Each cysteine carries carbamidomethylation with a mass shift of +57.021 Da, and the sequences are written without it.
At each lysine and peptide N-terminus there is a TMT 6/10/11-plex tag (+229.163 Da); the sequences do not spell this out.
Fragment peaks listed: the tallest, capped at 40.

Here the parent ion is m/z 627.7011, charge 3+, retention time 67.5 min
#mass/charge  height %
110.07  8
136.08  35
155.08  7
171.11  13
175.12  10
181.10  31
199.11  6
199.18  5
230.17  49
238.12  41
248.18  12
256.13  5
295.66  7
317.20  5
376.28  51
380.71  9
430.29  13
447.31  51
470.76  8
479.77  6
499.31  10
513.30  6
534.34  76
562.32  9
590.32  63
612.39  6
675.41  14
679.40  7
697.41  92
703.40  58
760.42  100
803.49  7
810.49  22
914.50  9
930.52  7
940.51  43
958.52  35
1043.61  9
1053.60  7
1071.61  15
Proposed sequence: SLCLGPTLIYSAK (almost certain)
Molecular formula: C80[13C]8H147N17[15N]2O23S
Calculated mass: 1880.0847 Da
Precursor mass error: -1.7 ppm
Cleavages seen: 11 of 12
Taxon: Mus musculus
Stretches of unproven order: P6-T7
Marked peaks: 136.08 imm(Y), 155.08 int(GP), 171.11 int(LG), 181.10 int(PT-H2O), 199.11 int(PT), 230.17 tag ion, 238.12 int(GPT-H2O), 256.13 int(GPT), 317.20 b1, 376.28 y1, 430.29 b2, 447.31 y2, 534.34 y3, 562.32 a3, 590.32 b3, 675.41 a4, 679.40 y4-H2O, 697.41 y4, 703.40 b4, 760.42 b5, 810.49 y5, 930.52 a7, 940.51 b7-H2O, 958.52 b7, 1043.61 a8, 1053.60 b8-H2O, 1071.61 b8

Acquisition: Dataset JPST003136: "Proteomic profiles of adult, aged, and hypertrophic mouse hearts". The material is from Mus musculus. Sample details: strain: C57BL/6J; material: heart left ventricle. Protease used: trypsin. Mass spectrometer: Q Exactive. Fragmentation method: HCD.